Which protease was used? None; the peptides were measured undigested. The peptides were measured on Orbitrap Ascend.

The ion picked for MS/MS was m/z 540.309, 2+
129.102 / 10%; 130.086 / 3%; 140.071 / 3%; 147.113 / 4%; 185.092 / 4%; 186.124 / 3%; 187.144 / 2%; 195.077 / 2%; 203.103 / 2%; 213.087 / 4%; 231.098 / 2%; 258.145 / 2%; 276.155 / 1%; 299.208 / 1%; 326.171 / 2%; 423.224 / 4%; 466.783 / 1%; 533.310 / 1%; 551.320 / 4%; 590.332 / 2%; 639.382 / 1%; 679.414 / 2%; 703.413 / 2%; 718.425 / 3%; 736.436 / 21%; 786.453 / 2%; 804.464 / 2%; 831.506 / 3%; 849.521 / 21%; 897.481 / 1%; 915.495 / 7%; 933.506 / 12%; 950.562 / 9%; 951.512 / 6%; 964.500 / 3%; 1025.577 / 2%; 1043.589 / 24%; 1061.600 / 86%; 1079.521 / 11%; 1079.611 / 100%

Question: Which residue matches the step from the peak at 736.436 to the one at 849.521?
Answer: It works out to 113.085, which fits leucine or isoleucine (L/I) (residue mass 113.084).

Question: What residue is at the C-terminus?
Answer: K (lysine).

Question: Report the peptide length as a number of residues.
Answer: Residues: 9.

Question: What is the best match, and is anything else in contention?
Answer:
- ETIGKKFEK, 99%

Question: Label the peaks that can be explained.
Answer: y1-18 129.10, y1-17 130.09, y1 147.11, a2 203.10, b2-18 213.09, b2 231.10, y2-18 258.15, y2 276.16, internal IGK 299.21, b3-18 326.17, y3 423.22, y8-18^2 466.78, y4-18 533.31, y4 551.32, b6-18 639.38, y5 679.41, y6-18 718.43, y6 736.44, b7-18 786.45, b7 804.46, y7-18 831.51, y7 849.52, b8-18 915.50, b8 933.51, y8 950.56, parent 1079.61

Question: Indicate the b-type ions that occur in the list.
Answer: b2, b7 and b8.